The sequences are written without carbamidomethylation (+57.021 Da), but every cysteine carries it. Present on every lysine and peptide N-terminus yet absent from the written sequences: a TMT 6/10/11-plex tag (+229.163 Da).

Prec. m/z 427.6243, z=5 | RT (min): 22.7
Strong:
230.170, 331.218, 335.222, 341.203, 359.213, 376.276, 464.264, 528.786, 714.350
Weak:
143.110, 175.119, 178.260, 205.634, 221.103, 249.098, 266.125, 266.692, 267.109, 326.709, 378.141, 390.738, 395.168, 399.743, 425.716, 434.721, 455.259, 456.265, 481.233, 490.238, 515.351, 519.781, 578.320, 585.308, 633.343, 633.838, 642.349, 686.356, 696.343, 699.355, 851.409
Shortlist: {"EPEEHQVEEEHRK": "99%"}
Mods: only the fixed ones
Calculated mass: 2133.0856 Da
Bond coverage: 12 of 12
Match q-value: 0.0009
Protein: Golgi integral membrane protein 4 (Golim4, G3HQ97)
Protein positions: 325-337
Neutral mass: 2133.085 Da
Order taken from the database: none
Explained peaks: whole tag = 230.170; b1 = 359.213; y3²⁺ = 335.222; a1 = 331.218; y5²⁺ = 464.264; b4 = 714.350; y1 = 376.276; y6²⁺ = 528.786; y6-H2O²⁺ = 519.781; y7²⁺ = 578.320; int EH-H2O = 249.098; y4²⁺ = 399.743; b4-H2O = 696.343; b6²⁺ = 490.238; y8²⁺ = 642.349; y8-NH3²⁺ = 633.838; b3 = 585.308; b2 = 456.265; int EH = 267.109; y5-H2O²⁺ = 455.259; y8-H2O²⁺ = 633.343; b5 = 851.409; y3-NH3²⁺ = 326.709; int HQ = 266.125; int EHQ = 395.168; y2-NH3 = 515.351; b6-H2O²⁺ = 481.233; y2²⁺ = 266.692; a4 = 686.356; y4-H2O²⁺ = 390.738

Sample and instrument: Sample from Cricetulus griseus. Recorded for this sample: tmt channels: CHO-K1-IgG cells, CHL-YN-IgG cells, lung tissue (triplicates); fraction: 23. Digestion: trypsin. Fragmentation was carried out by HCD, with Orbitrap Fusion Lumos as the instrument.